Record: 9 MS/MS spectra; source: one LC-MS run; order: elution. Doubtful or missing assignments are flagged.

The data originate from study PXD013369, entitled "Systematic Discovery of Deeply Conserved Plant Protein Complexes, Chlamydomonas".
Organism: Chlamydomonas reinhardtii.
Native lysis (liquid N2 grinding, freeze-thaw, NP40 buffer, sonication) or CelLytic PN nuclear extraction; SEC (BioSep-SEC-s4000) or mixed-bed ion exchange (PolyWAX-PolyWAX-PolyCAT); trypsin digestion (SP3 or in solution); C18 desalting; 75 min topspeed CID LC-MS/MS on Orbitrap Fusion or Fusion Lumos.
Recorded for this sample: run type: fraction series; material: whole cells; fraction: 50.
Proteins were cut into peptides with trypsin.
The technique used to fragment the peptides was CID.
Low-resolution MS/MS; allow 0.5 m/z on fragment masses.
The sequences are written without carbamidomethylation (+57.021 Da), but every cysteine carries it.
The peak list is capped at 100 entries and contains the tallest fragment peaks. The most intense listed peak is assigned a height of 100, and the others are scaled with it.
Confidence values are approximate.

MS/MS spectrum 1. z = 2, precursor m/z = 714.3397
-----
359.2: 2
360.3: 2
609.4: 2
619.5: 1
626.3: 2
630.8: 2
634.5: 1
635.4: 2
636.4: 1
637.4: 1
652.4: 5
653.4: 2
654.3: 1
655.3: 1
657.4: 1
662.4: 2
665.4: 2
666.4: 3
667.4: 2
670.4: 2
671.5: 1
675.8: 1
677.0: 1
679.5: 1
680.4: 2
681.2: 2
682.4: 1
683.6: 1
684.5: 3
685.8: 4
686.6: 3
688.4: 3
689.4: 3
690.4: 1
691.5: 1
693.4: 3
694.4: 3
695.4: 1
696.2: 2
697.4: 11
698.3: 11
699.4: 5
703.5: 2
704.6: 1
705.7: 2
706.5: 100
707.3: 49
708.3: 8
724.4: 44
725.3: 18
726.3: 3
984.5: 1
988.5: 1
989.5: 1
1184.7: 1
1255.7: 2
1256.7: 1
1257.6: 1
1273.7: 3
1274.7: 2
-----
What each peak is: no ion series assigned
Best candidate: no confident match

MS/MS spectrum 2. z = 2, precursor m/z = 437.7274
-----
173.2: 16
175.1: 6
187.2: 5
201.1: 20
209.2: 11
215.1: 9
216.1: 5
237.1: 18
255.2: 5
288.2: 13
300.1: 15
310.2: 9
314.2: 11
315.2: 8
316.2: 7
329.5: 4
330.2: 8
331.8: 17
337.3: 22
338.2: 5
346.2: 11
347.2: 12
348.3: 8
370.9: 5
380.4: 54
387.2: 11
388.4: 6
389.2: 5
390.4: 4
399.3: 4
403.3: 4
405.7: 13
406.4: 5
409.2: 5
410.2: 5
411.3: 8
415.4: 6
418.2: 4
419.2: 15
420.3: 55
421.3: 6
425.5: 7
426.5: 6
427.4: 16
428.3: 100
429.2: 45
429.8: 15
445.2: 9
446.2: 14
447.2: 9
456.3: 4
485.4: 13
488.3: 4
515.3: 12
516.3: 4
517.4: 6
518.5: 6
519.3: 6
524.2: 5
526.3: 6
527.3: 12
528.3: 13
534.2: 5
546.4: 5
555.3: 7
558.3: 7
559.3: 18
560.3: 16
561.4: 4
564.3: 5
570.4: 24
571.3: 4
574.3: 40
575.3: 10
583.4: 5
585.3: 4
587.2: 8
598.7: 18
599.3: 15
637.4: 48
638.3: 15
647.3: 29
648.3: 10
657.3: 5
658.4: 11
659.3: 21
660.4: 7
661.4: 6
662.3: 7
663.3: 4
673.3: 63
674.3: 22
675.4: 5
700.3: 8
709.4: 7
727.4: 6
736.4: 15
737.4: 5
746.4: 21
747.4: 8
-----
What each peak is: no ion series assigned
Best candidate: not identified

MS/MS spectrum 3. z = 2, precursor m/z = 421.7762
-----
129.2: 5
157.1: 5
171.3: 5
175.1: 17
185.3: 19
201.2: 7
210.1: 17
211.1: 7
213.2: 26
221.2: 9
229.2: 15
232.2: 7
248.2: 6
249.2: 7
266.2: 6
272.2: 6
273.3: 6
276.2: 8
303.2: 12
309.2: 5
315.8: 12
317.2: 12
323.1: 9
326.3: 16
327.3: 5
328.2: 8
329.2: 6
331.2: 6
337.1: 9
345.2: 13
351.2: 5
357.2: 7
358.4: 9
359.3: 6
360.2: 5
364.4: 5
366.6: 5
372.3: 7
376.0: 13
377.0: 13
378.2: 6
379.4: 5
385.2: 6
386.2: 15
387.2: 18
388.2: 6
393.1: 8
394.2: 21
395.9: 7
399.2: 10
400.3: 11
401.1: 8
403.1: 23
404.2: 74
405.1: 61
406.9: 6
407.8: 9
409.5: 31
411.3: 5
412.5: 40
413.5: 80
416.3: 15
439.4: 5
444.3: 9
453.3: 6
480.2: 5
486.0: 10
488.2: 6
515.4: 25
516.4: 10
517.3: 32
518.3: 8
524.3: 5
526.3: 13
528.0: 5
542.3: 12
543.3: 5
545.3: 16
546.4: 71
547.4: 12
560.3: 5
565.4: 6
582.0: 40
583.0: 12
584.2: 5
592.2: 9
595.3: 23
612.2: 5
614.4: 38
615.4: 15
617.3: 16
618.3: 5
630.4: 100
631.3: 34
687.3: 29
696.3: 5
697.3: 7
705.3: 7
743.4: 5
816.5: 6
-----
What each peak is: y1 (175.1), y2 (276.2), y3 (404.2), y4 (517.3), y5 (630.4), y5^2+ (315.8), y6 (743.4), b2 (213.2), b3 (326.3), b4 (439.4), y1-18 (157.1), y3-18 (386.2), y3-17 (387.2), a2 (185.3), a4 (411.3), prec-18^2+ (412.5), y3-17 isotope (388.2), y4 isotope (518.3), y5 isotope (631.3)
Best candidate: VLLIQTR, probability 95%
Error: -0.8 ppm
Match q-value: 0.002

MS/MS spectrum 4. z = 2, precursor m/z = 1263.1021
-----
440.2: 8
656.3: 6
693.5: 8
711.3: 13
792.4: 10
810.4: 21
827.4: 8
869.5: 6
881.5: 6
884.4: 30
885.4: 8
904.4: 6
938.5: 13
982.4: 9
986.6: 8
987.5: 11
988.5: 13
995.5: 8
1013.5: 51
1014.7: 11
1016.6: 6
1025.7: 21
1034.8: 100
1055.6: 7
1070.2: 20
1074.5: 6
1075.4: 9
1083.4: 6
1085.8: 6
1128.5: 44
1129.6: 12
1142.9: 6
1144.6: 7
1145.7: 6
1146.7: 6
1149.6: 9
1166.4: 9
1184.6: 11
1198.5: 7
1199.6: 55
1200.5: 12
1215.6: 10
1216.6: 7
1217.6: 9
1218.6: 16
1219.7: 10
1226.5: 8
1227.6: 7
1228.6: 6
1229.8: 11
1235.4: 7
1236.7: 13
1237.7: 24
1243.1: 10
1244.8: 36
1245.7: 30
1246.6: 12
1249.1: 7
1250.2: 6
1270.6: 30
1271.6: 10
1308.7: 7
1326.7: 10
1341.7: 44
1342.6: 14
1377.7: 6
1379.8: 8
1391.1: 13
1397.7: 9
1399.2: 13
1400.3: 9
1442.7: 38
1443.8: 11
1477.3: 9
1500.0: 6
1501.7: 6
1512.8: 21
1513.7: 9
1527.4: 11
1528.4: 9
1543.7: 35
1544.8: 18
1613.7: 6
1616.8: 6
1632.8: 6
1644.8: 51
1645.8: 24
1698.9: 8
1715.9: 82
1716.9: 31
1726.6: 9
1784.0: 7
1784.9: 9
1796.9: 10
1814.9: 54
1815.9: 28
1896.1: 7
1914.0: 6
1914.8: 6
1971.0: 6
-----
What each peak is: no ion series assigned
Best candidate: no peptide assigned

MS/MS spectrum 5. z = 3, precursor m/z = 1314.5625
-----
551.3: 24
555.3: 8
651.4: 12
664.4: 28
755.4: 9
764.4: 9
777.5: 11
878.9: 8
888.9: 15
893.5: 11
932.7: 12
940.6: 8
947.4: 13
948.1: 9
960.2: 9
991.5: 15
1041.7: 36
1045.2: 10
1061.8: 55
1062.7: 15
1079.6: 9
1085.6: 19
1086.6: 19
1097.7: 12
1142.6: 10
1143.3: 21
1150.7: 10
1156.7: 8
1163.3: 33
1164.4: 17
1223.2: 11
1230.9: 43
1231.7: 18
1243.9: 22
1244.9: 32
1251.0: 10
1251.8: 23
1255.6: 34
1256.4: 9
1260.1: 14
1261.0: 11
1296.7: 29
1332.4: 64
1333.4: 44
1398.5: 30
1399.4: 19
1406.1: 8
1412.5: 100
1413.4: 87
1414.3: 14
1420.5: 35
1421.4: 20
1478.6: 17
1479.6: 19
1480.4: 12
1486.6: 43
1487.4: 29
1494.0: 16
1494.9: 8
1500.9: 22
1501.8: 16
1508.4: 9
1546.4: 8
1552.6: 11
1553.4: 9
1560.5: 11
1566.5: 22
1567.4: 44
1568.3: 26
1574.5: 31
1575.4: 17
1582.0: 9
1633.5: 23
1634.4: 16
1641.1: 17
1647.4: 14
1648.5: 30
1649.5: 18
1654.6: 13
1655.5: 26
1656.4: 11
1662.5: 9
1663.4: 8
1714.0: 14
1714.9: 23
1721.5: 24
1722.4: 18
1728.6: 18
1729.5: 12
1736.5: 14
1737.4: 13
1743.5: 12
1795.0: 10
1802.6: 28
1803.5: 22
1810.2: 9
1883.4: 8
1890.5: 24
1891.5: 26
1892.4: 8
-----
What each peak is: no ion series assigned
Best candidate: no reliable match

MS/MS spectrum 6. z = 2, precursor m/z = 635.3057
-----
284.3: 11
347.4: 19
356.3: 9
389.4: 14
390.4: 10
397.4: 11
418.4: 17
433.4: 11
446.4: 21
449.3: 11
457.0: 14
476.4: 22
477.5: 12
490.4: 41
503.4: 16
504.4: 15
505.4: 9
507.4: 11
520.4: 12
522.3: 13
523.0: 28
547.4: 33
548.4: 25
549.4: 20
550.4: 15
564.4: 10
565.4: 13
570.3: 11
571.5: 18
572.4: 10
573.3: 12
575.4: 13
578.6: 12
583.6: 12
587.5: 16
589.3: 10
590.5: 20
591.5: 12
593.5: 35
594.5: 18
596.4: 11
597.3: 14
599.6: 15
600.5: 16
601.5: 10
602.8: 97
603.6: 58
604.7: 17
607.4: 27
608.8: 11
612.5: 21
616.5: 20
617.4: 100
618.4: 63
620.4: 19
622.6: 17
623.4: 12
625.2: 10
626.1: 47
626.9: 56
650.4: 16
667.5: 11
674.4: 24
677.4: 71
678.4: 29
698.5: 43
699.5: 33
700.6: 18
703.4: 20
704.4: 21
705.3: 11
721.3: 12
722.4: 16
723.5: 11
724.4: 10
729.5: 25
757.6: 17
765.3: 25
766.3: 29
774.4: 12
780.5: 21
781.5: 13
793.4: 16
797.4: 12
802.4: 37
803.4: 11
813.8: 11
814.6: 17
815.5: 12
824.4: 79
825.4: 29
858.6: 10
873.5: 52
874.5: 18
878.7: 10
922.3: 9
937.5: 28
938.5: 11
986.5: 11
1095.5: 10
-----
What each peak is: y5 (620.4), y6 (677.4), y7 (824.4), y8 (937.5), b5 (446.4), b6 (593.5), b7 (650.4), b8 (721.3), b11 (1095.5), b6-18 (575.4), b8-18 (703.4), prec-18^2+ (626.1), b6 isotope (594.5), y6 isotope (678.4), y7 isotope (825.4), y8 isotope (938.5)
Best candidate: GAGFLFGADVCR, probability 85%
Error: -0.3 ppm
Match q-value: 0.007

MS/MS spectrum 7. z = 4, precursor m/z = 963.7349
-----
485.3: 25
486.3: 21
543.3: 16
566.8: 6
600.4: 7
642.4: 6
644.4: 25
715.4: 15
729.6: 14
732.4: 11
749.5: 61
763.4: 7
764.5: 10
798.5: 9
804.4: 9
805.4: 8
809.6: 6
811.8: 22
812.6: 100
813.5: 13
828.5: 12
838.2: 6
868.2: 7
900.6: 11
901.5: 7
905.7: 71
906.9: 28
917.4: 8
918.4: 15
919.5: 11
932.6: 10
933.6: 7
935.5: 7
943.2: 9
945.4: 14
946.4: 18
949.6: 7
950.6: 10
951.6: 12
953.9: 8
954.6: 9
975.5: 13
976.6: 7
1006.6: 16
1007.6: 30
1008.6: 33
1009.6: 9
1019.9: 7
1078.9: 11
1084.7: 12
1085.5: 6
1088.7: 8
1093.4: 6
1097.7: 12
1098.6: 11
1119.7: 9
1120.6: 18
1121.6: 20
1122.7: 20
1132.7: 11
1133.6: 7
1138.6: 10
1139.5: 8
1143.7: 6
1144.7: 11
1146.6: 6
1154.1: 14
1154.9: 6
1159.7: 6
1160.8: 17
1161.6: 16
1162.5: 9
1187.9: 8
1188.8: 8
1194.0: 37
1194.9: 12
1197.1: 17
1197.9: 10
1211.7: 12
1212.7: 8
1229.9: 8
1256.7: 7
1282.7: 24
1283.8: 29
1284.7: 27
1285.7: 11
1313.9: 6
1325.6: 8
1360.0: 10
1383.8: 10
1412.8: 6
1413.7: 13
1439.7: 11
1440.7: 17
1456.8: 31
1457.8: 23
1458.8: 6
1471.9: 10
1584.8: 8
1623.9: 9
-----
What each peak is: no ion series assigned
Best candidate: unknown

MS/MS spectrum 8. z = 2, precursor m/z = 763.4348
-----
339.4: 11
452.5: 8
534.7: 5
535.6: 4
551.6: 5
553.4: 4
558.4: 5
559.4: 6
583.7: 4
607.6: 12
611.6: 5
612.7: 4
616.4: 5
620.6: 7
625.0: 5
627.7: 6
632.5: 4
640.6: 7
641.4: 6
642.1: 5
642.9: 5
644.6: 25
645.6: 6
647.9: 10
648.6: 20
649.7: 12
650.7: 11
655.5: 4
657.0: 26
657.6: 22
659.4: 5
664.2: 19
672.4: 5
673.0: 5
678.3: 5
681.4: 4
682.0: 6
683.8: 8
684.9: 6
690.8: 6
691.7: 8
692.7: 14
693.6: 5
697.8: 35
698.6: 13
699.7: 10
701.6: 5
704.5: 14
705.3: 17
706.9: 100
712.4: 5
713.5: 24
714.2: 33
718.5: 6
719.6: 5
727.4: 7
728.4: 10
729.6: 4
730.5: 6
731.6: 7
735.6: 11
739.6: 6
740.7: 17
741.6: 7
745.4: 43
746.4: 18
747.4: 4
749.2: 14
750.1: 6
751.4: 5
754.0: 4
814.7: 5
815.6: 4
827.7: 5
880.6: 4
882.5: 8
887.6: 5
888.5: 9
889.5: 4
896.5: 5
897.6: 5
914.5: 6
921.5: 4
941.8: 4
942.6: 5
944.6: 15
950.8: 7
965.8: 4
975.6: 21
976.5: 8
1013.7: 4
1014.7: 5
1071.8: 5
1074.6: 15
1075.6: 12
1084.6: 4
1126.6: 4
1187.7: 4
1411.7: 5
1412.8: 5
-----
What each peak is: y5 (644.6), y7 (888.5), y8 (975.6), y9 (1074.6), y10 (1187.7), y12 (1412.8), y12^2+ (706.9), b3 (339.4), b4 (452.5), b5 (551.6), b8 (882.5), b7-18 (751.4), y5 isotope (645.6), y7 isotope (889.5), y8 isotope (976.5), y9 isotope (1075.6)
Best candidate: LPQIVSMLPMLQR, probability 65%

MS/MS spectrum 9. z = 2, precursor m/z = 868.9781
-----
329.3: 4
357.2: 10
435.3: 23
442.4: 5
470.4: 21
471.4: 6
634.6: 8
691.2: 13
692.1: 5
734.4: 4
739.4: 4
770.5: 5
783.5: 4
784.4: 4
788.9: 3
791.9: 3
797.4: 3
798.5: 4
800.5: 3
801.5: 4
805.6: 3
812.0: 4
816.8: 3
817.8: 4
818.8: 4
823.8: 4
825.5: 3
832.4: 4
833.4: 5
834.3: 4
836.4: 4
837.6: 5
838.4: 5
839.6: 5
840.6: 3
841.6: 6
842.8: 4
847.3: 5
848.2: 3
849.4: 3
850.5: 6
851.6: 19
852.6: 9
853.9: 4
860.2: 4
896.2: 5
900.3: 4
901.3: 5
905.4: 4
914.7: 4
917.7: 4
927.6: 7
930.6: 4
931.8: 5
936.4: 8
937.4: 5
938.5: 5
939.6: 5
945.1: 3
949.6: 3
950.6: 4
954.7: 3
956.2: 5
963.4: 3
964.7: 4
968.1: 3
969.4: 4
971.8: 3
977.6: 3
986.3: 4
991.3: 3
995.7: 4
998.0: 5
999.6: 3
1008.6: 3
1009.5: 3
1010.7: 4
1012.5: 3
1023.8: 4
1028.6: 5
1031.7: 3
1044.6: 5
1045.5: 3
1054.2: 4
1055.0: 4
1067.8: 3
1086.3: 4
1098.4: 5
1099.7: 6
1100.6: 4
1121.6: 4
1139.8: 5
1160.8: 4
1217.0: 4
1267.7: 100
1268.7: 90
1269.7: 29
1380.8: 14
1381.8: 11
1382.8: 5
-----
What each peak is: y7 (837.6), y9 (1099.7), y11 (1267.7), y12 (1380.8), y12^2+ (691.2), b4 (357.2), b5 (470.4), b8 (801.5), b8-18 (783.5), b5 isotope (471.4), y9 isotope (1100.6), y11 isotope (1268.7), y12 isotope (1381.8)
Best candidate: DAGLLPAYVDYVLSLK, probability 55%